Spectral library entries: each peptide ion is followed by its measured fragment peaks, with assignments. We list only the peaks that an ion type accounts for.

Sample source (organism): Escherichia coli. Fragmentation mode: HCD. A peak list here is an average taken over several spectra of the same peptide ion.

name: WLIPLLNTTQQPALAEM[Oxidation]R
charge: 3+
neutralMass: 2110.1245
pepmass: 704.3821
msms:
  159.090: 10  # imm. W
  169.095: 11  # int PA
  175.117: 8  # y1
  257.122: 8  # int QQ
  272.172: 71  # a2
  300.167: 100  # b2
  322.151: 9  # y2
  402.204: 17  # y7++
  413.250: 17  # b3
  438.266: 16  # int PLLN
  451.194: 9  # y3
  457.227: 9  # y8-H2O++
  458.232: 12  # y4-CH4SO
  510.300: 7  # b4
  522.228: 22  # y4
  571.311: 10  # y5-CH4SO
  623.379: 12  # b5
  635.313: 18  # y5
  642.350: 8  # y17+++
  736.469: 9  # b6
  739.401: 90  # y7-CH4SO
  803.399: 95  # y7
  849.934: 7  # y15++
  850.443: 12  # y15++ isotope
  867.459: 13  # y8-CH4SO
  897.471: 8  # y16-H2O++
  931.458: 16  # y8
  995.515: 9  # y9-CH4SO
  1059.513: 11  # y9
Chance of being right: 99%

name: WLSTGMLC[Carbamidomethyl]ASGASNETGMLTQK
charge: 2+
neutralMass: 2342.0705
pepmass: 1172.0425
msms:
  201.123: 24  # int LS
  228.098: 32  # int STG-H2O
  230.114: 25  # int TQ
  246.109: 24  # int STG
  257.160: 22  # y2-H2O
  258.145: 39  # y2-NH3
  272.176: 100  # a2
  275.171: 25  # y2
  290.116: 30  # int TGM
  300.171: 39  # b2
  302.152: 20  # int GML
  369.191: 15  # b3-H2O
  376.219: 77  # y3
  377.148: 18  # int STGM
  387.202: 15  # b3
  489.302: 42  # y4
  676.311: 17  # b6
  677.366: 50  # y6
  778.413: 42  # y7
  907.454: 19  # y8
  1021.491: 21  # y9
  1108.531: 47  # y10
  1179.567: 17  # y11
  1236.586: 53  # y12
  1323.618: 63  # y13
  1394.659: 50  # y14
  1554.693: 54  # y15
  1667.774: 32  # y16
Chance of being right: 99%

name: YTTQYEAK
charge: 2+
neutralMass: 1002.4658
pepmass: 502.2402
msms:
  74.061: 6  # imm. T
  84.045: 12  # imm. E-H2O
  84.081: 34  # imm. K-NH3
  101.071: 8  # imm. Q
  102.055: 15  # imm. E
  129.102: 39  # y1-H2O
  130.086: 8  # y1-NH3
  136.076: 100  # imm. Y
  147.113: 16  # y1
  201.124: 6  # y2-NH3
  218.150: 19  # y2
  230.113: 11  # int TQ
  237.124: 30  # a2
  247.108: 8  # b2-H2O
  265.118: 11  # b2
  293.113: 4  # int YE
  329.182: 6  # y3-H2O
  347.195: 4  # y3
  510.256: 15  # y4
  621.289: 5  # y5-NH3
  638.315: 6  # y5
  739.362: 31  # y6
  840.410: 17  # y7
Chance of being right: 99%

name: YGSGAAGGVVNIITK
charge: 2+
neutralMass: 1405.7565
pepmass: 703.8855
msms:
  129.102: 16  # y1-H2O
  130.086: 9  # y1-NH3
  136.076: 100  # imm. Y
  147.113: 18  # y1
  193.097: 13  # a2
  216.098: 22  # int SGA
  221.092: 45  # b2
  248.160: 38  # y2
  273.119: 26  # int GSGA
  308.123: 12  # b3
  361.244: 26  # y3
  408.188: 21  # a5
  418.171: 14  # b5-H2O
  436.182: 9  # b5
  474.328: 10  # y4
  489.208: 14  # b6-H2O
  588.371: 23  # y5
  687.440: 26  # y6
  843.529: 22  # y8
  900.551: 77  # y9
  971.588: 57  # y10
  1042.625: 14  # y11
  1099.645: 13  # y12
Chance of being right: 99%